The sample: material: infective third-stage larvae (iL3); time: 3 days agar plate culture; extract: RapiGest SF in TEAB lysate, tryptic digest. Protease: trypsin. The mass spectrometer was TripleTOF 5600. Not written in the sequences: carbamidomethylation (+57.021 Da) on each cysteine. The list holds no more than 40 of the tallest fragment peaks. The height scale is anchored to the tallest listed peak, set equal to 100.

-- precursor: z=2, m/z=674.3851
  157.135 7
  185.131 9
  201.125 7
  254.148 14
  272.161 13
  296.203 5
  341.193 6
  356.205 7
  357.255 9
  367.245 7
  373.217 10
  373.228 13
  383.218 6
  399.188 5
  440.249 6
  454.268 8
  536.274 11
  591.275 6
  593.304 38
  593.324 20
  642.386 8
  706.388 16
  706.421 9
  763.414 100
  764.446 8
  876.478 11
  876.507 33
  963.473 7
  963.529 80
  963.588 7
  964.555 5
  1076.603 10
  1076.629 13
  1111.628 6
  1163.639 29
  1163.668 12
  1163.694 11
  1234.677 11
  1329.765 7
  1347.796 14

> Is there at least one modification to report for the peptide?
Modifications to report: none.

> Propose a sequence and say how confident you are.
IASLSLGLGYPTR
Confidence in the match: very strong

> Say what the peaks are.
a2+ (157.135); b2+ (185.131); int SL (201.125); b3-H2O+ (254.148); b3+ (272.161); y3+ (373.217); b5-H2O+ (454.268); y4+ (536.274); y5+ (593.304); b7+ (642.386); y6+ (706.388); y7+ (763.414); y8+ (876.507); y9+ (963.529); y10+ (1076.603); y11+ (1163.639); y12+ (1234.677)